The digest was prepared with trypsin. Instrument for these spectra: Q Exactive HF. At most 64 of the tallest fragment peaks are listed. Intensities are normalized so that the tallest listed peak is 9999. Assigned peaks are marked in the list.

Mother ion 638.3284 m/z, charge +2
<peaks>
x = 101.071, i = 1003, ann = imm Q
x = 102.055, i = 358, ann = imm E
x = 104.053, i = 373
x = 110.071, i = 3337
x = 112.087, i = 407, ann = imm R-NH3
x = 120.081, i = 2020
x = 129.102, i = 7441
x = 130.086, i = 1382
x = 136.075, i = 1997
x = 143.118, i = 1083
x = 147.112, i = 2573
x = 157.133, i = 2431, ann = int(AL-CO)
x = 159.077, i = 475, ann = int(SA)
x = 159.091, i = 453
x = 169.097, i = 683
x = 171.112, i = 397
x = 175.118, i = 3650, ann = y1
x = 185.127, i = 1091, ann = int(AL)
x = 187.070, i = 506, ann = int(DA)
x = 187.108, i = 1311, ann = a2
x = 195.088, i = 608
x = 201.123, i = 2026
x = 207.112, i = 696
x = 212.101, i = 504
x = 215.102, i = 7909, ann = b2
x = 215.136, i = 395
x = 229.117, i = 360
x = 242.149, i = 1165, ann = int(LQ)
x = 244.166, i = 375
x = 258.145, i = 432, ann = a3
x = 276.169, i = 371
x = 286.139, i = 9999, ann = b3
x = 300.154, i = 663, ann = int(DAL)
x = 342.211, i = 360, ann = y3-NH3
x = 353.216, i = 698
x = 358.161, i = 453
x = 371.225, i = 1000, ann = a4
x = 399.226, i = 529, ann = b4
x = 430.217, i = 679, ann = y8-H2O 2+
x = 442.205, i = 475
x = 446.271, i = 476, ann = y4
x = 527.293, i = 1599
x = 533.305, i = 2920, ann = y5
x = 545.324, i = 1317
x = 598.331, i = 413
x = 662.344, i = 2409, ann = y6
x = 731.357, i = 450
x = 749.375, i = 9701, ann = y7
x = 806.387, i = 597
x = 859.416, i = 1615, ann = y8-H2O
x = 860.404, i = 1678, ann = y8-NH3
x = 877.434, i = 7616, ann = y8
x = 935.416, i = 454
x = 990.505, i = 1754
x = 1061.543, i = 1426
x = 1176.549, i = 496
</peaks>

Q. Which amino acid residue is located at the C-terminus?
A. R, arginine.

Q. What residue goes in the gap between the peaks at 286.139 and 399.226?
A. Gap of 113.087 observed, consistent with residue mass 113.084 for leucine or isoleucine (L/I).

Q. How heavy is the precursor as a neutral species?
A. 1274.642 Da, which is the difference m/z − 1.00728 multiplied by 2.

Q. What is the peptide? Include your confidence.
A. VDALQSESSALR
Confidence: 0.99

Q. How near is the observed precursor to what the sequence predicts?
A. Error in ppm: -3.4 (calculated m/z 638.3306).

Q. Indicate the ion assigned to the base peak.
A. You are looking at b3 at m/z 286.139, which corresponds to the first 3 residues (VDA), charge 1+.

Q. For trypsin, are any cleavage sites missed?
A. None were missed.